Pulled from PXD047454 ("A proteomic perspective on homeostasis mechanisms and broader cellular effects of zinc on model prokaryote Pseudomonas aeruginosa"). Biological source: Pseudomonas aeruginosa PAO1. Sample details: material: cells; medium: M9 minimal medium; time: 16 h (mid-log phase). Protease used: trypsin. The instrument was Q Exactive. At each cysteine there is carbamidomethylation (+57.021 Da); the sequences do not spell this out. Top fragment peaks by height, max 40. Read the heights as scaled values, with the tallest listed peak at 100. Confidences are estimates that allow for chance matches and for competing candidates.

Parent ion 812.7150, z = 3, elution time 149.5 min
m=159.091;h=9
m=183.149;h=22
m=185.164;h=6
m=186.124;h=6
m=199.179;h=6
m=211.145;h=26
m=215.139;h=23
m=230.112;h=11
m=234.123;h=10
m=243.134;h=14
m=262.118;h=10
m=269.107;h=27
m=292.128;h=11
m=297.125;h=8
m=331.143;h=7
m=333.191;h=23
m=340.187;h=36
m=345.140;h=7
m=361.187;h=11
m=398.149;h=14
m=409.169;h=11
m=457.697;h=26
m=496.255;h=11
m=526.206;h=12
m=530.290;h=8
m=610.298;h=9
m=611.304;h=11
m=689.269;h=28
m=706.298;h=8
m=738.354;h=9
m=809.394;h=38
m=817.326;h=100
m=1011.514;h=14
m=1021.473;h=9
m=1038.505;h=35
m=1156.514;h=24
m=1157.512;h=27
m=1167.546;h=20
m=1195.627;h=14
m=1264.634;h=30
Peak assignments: y2 = 333.191, y3 = 496.255, y4 = 610.298, y5 = 738.354, y6 = 809.394, y8 = 1038.505, y9 = 1167.546, b2 = 269.107, b3 = 398.149, b4 = 526.206, b5 = 689.269, b5++ = 345.140, b6 = 817.326, b6++ = 409.169, b7++ = 457.697, b9 = 1156.514, y8-NH3 = 1021.473, internal-PL-CO = 183.149, internal-PL = 211.145, internal-LE-CO = 215.139, internal-TQ = 230.112, internal-LE = 243.134, internal-QY = 292.128, internal-PLE = 340.187, W immonium = 159.091, b9 M+1 = 1157.512
ID: MHEQYQPLEIETQAQNYWK (99%)
Modified residues: none; Elemental formula: C109H158N28O34S; Bond coverage: 14 of 18; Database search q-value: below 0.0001; Source protein: Leucine--tRNA ligase (leuS, Q9HX33); Position in protein: 1-19; Taxon: Pseudomonas aeruginosa